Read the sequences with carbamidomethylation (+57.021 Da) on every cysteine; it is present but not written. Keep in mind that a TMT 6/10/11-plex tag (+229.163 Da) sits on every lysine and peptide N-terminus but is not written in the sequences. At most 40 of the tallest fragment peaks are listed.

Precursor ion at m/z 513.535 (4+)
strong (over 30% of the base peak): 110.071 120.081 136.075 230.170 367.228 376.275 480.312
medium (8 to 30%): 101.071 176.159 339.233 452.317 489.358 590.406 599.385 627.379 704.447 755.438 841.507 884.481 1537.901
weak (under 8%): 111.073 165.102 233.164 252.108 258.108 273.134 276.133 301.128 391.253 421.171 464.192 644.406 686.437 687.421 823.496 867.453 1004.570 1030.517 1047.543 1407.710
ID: HLFQEYYHNTIK [99%]
Modifications: only the fixed ones | Bond coverage: 11 of 11 | Protein: E1 ubiquitin-activating enzyme (NEMVEDRAFT_v1g129964, A7SSG6) | Protein's organism: Nematostella vectensis
Identified fragments: 101.07 is imm Q, 110.07 is imm H, 111.07 is imm H M+1, 120.08 is imm F, 136.08 is imm Y, 230.17 is intact tag, 252.11 is int. HN, 258.11 is int. QE, 273.13 is int. YH-CO, 276.13 is int. FQ, 301.13 is int. YH, 339.23 is a1, 367.23 is b1, 376.28 is y1, 421.17 is int. QEY, 452.32 is a2, 464.19 is int. YYH, 480.31 is b2, 489.36 is y2, 590.41 is y3, 599.39 is a3, 627.38 is b3, 686.44 is y4-H2O, 687.42 is y4-NH3, 704.45 is y4, 755.44 is b4, 823.50 is y5-H2O, 841.51 is y5, 867.45 is b5-NH3, 884.48 is b5, 1004.57 is y6, 1030.52 is b6-NH3, 1047.54 is b6, 1407.71 is y9-NH3

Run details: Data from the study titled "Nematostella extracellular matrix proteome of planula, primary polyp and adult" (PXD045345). In terms of species, the sample is from Nematostella vectensis. Experimental condition: material: decellularized mesoglea (extracellular matrix). Protease: trypsin. Mass spectrometer: Q Exactive.